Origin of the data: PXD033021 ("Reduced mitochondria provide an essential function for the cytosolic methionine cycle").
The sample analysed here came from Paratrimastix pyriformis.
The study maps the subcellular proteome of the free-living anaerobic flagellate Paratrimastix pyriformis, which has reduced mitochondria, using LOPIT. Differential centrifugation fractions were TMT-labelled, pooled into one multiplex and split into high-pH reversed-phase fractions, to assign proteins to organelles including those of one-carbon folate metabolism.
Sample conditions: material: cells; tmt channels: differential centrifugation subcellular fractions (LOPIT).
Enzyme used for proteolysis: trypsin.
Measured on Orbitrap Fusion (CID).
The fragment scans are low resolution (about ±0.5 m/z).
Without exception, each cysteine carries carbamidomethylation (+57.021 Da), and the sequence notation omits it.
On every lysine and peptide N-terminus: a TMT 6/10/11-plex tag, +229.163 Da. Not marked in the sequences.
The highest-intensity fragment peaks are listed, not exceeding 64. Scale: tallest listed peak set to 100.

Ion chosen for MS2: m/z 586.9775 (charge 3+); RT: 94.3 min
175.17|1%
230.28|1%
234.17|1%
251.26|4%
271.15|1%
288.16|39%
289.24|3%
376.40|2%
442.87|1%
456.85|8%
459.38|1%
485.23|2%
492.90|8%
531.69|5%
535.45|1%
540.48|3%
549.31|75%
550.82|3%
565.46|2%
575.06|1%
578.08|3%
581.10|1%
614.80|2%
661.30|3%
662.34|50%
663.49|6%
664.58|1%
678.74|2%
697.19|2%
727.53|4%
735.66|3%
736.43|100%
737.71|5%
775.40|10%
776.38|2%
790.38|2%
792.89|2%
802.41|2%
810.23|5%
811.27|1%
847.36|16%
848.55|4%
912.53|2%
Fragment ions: 288.16 = y_2 +LR, 790.38 = y_6, 847.36 = y_7 +G, 492.90 = y_8^2 +H, 775.40 = b_5, 912.53 = b_6 +H, 456.85 = b_6^2, 485.23 = b_7^2 +G, 614.80 = b_9^2 +QM, 736.43 = b_11^2 +QD, 727.53 = b_11-H2O^2, 549.31 = y_9^2 or b_8^2, 662.34 = y_5 or b_4, 776.38 = b_5 13C, 848.55 = y_7 13C
Match: IFGDIHGQMQDLR
Conf.: 99%
Next best: nothing close
PTMs: only the fixed ones
Chemical formula: C74[13C]4H124N21[15N]O22S
Precursor mass error: +1.2 ppm
Share of listed intensity explained: 83%
Stretches of unproven order: I1-I5, Q8-M9, Q10-D11, L12-R13